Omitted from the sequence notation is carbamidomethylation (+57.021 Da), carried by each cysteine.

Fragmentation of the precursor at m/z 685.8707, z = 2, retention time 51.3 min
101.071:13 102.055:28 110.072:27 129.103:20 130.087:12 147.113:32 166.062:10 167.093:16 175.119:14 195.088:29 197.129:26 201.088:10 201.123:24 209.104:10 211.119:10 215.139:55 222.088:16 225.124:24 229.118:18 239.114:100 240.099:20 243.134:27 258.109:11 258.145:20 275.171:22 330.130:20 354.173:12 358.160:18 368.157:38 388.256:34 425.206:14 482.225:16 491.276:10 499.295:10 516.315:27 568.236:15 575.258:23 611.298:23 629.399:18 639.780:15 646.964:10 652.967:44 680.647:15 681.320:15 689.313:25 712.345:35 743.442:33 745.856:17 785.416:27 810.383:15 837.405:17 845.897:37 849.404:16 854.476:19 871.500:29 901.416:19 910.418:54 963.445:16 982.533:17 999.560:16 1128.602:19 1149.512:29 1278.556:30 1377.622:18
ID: ELEQQNLQLQK, probability 0.99
Mass error: +4.9 ppm | Share of listed intensity explained: 34% | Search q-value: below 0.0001 | Protein: Cingulin (Cgn, P59242) | Neutral mass: 1369.727 Da
Assignments: 101.071 (Imm-Q) | 102.055 (a1) | 129.103 (y1-18) | 130.087 (y1-17) | 147.113 (y1) | 215.139 (a2) | 225.124 (b2-18) | 243.134 (b2) | 258.145 (y2-17) | 275.171 (y2) | 388.256 (y3) | 482.225 (b4-18) | 516.315 (y4) | 629.399 (y5) | 743.442 (y6) | 837.405 (b7-18) | 854.476 (y7-17) | 871.500 (y7) | 982.533 (y8-17) | 999.560 (y8) | 1128.602 (y9)
Likely interfering peptide: THEAEIVEGENHTYCIR (3+, m/z 686.65): 175.119 (y1) | 239.114 (b2) | 368.157 (b3) | 568.236 (b5) | 611.298 (y4) | 681.320 (b6) | 712.345 (y5) | 849.404 (y6) | 963.445 (y7) | 1149.512 (y9) | 1278.556 (y10) | 1377.622 (y11)

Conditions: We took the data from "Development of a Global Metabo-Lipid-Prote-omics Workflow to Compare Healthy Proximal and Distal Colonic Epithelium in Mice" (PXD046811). The sample material stems from Mus musculus. Recorded for this sample: genotype: wild type; health: healthy. Enzyme used for proteolysis: trypsin. Instrument: Q Exactive HF-X, HCD.